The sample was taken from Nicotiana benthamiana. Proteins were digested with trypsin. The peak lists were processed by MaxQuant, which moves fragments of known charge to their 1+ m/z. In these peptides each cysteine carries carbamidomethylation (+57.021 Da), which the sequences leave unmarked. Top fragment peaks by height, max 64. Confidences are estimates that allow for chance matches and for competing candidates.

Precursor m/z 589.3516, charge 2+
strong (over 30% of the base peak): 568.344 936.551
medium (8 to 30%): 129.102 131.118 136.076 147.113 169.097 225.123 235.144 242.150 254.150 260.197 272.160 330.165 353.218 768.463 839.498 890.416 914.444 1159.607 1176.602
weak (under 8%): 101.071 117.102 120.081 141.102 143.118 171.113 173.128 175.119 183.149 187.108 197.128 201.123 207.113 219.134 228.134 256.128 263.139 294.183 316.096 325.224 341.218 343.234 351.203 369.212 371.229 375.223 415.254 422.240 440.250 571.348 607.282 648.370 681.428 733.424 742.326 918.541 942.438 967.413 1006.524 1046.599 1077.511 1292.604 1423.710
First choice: IQPASLPPVAGK (prob. 99%)
Calculated monoisotopic mass: 1176.6867 Da
Matched intensity: 57%
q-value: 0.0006
Precursor neutral mass: 1176.689 Da
Matched peaks:
147.113: y1
568.344: y6
681.428: y7
341.218: y7(2+)
768.463: y8
839.498: y9
936.551: y10
242.150: b2
129.102: y1-H2O
187.108: y2-NH3
918.541: y10-H2O
1046.599: y11-H2O
225.123: b2-NH3
141.102: int PA-CO
143.118: int VA-CO
169.097: int PA
171.113: int VA
173.128: int SL-CO
197.128: int PV
201.123: int SL
228.134: int VAG
254.150: int ASL-H2O
256.128: int PAS
272.160: int ASL
294.183: int PPV
369.212: int PASL
422.240: int PPVAG
101.071: Imm-Q